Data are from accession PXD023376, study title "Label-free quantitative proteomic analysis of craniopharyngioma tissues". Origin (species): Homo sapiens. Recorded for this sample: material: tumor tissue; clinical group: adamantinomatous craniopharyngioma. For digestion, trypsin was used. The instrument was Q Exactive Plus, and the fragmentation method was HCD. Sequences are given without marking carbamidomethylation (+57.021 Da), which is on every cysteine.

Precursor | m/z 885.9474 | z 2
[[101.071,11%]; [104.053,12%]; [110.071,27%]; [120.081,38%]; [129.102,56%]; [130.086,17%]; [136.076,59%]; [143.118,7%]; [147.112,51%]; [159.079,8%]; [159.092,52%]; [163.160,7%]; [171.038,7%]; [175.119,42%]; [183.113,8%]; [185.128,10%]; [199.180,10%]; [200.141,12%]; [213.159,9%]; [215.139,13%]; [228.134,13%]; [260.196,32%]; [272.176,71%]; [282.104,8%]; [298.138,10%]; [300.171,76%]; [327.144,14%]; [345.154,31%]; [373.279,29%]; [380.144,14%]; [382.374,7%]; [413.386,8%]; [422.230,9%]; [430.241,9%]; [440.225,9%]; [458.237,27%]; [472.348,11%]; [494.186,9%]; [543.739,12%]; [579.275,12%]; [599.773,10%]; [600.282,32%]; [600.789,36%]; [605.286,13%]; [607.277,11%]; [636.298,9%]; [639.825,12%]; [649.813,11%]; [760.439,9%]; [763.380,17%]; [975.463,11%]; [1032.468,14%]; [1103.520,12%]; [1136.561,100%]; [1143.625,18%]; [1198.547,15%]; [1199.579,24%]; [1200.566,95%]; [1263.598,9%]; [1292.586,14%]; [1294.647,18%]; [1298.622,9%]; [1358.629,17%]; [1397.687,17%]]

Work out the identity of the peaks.
175.119: y1 | 607.277: y5 | 763.380: y7 | 975.463: y9 | 1032.468: y10 | 1103.520: y11 | 1200.566: y12 | 600.789: y12^2+ | 636.298: y13^2+ | 1358.629: y14 | 300.171: b2 | 543.739: y11-17^2+ | 1294.647: y14-64 | 272.176: a2 | 104.053: imm M | 159.092: imm W

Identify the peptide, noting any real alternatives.
WLISAPAGPDGVTSPM[+15.9949]R [99%]

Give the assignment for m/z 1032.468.
Peak m/z 1032.468 -> y10: the last 10 residues (GPDGVTSPMR), charge 1+.

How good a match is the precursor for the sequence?
Since the calculated m/z is 885.9458, the error works out to +1.8 ppm.

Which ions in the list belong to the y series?
y1, y5, y7, y9, y10, y11, y12, y13 and y14.